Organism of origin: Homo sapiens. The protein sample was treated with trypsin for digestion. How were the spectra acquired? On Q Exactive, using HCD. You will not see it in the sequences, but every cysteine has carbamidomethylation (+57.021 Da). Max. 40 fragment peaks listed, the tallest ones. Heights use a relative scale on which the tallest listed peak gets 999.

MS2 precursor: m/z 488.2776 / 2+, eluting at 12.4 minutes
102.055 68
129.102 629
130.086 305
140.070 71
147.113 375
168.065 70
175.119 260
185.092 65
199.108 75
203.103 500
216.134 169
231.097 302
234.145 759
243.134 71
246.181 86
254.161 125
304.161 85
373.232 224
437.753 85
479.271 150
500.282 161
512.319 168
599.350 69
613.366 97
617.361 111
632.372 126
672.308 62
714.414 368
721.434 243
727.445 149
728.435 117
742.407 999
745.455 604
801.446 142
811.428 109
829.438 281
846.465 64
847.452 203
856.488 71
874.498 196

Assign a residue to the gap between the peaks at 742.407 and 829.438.
A difference of 87.031 is observed; it matches serine (S), residue mass 87.032.

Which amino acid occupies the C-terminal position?
Lysine, K.

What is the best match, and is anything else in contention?
TELRLESK
Match confidence: 99%

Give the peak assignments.
742.407 (b6), 234.145 (y2), 129.102 (y1-H2O), 745.455 (y6), 203.103 (a2), 147.113 (y1), 714.414 (a6), 130.086 (y1-NH3), 231.097 (b2), 829.438 (b7), 373.232 (y6(2+)), 874.498 (y7), 216.134 (y2-H2O), 512.319 (ELRL internal), 500.282 (b4), 479.271 (prec-H2O(2+)), 727.445 (y6-H2O), 801.446 (a7), 632.372 (y5), 728.435 (y6-NH3), 811.428 (b7-H2O), 613.366 (b5), 437.753 (y7(2+)), 856.488 (y7-H2O), 243.134 (EL internal), 102.055 (E immonium)

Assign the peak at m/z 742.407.
The peak at m/z 742.407 belongs to b6, i.e. the first 6 residues (TELRLE), charge 1+.

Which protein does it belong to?
Delta-sarcoglycan (SGCD, Q92629), residues 222 to 229.

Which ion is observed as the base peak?
The annotation at m/z 742.407 is b6, which stands for the first 6 residues (TELRLE), charge 1+.